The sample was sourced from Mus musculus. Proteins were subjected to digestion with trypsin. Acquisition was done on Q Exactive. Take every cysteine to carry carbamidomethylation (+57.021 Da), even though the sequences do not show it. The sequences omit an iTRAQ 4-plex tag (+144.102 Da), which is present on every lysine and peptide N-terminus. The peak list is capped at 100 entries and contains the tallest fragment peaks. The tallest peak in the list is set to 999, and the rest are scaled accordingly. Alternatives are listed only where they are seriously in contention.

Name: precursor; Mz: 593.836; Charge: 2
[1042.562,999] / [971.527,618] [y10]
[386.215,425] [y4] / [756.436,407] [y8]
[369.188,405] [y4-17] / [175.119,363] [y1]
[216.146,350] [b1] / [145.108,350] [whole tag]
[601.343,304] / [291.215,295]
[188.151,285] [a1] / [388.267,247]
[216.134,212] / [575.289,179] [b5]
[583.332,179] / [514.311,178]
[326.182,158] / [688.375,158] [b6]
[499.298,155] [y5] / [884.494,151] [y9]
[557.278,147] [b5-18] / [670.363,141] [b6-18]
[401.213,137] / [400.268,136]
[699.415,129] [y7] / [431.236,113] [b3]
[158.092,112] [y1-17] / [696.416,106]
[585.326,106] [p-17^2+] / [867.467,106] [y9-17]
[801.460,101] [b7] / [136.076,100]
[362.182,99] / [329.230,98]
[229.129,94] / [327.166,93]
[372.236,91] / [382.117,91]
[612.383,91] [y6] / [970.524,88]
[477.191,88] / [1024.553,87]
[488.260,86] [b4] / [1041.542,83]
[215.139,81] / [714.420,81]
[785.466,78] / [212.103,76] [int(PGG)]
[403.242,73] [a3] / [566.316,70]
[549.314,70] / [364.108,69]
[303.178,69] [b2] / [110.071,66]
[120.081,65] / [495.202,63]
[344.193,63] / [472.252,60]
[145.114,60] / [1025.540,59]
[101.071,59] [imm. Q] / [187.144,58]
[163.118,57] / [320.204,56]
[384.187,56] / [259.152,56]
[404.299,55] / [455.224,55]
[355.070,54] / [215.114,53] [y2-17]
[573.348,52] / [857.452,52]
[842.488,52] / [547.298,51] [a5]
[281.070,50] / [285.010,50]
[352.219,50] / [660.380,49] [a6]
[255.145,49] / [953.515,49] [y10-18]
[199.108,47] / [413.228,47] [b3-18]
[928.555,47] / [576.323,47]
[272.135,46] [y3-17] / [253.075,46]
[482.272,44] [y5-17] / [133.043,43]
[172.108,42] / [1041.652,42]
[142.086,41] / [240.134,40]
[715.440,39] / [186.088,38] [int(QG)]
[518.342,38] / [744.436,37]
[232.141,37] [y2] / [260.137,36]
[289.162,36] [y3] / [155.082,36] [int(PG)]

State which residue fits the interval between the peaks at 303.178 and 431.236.
The two peaks differ by 128.058; this matches glutamine (Q), residue mass 128.059.

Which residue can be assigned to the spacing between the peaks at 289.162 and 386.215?
The difference is 97.053, which corresponds to proline (P), residue mass 97.053.

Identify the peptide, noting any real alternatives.
ASQGSLLPGGR
Certainty: 0.99
Alternative assignments: none close

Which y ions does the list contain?
y1, y2, y3, y4, y5, y6, y7, y8, y9 and y10.

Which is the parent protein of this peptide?
Peroxisome biogenesis factor 10 (Pex10, B1AUE5), residues 124 to 134.

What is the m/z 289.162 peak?
The ion observed at m/z 289.162 is y3. It represents the last 3 residues (GGR), charge 1+.

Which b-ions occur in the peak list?
b1, b2, b3, b4, b5, b6 and b7.